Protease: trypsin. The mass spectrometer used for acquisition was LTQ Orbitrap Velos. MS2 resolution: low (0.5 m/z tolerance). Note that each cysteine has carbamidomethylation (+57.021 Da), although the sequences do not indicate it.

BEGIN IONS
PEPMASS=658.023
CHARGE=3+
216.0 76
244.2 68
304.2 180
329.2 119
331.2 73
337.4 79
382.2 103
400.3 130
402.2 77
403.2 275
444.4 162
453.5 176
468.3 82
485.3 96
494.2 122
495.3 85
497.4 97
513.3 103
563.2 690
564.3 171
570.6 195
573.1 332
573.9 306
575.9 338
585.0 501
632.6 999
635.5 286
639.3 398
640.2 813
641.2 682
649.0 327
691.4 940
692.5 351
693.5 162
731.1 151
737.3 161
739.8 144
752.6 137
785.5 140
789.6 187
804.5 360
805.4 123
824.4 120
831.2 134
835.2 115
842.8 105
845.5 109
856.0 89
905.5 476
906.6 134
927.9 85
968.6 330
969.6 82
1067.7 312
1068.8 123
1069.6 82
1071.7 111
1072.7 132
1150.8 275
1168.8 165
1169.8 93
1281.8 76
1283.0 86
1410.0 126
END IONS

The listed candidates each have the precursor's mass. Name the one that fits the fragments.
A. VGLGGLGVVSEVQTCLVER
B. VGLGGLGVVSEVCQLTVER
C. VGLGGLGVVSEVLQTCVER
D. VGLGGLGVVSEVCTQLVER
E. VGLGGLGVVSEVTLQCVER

Answer E: VGLGGLGVVSEVTLQCVER. Series b and y, matched ions: 8 for A, 8 for B, 10 for C, 8 for D and 14 for E.

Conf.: very strong
Assigned peaks: 304.2 [y2 +ER]; 563.2 [y4 +CV]; 691.4 [y5 +Q]; 804.5 [y6 +L]; 905.5 [y7 +T]; 453.5 [y7++]; 497.4 [b6]; 752.6 [b9 +GVV]; 968.6 [b11 +SE]; 1067.7 [b12 +V]; 1168.8 [b13 +T]; 585.0 [b13++]; 1281.8 [b14 +L]; 1410.0 [b15 +Q]; 785.5 [b16++ +C]; 835.2 [b17++ +V]; 337.4 [y5-H2O++]; 635.5 [b8-H2O]; 575.9 [b13-H2O++]; 632.6 [b14-H2O++]; 564.3 [y4 13C]; 692.5 [y5 13C]; 805.4 [y6 13C]; 906.6 [y7 13C]; 969.6 [b11 13C]; 1068.8 [b12 13C]; 1169.8 [b13 13C]